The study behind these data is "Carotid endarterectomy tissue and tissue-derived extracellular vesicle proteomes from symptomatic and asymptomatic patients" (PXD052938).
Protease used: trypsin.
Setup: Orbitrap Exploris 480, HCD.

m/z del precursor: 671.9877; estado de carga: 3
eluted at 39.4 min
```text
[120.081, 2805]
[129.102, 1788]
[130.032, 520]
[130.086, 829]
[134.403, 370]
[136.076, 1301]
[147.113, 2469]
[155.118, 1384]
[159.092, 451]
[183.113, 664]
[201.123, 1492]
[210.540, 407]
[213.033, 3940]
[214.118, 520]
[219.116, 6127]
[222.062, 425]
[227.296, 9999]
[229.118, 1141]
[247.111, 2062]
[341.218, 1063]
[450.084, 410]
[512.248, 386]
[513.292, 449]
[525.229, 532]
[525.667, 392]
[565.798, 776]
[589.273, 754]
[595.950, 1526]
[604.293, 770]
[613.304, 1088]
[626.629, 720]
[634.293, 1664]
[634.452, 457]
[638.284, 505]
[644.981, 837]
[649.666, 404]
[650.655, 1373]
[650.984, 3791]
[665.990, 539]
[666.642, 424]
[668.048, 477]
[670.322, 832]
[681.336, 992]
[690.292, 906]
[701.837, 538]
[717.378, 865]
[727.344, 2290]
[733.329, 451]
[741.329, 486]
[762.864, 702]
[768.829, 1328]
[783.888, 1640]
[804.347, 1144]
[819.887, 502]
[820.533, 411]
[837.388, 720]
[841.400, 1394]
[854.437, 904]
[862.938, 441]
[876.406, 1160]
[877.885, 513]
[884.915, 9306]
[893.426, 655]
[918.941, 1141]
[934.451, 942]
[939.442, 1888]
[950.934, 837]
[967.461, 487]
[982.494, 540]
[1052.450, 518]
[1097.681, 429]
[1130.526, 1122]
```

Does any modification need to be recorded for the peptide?
Yes, the following: oxidation on M11.

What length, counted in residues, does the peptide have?
Number of residues: 16.

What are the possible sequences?
LDFNYHRQEGM(ox)EAFLK [confident]

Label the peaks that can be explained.
884.92 = y(14)-NH3++, 120.08 = F immonium, 147.11 = y(1), 129.10 = y(1)-H2O, 634.29 = y(15)+++, 595.95 = y(14)+++, 201.12 = a(2), 650.66 = prec-CH4SO+++, 768.83 = b(12)++, 136.08 = Y immonium, 804.35 = b(13)++, 229.12 = b(2), 918.94 = y(15)-CH4SO++, 681.34 = y(11)++, 950.93 = y(15)++, 130.09 = y(1)-NH3, 604.29 = y(10)-NH3++, 762.86 = y(12)++, 893.43 = y(14)++, 665.99 = prec-H2O+++, 877.89 = b(14)++, 819.89 = y(13)++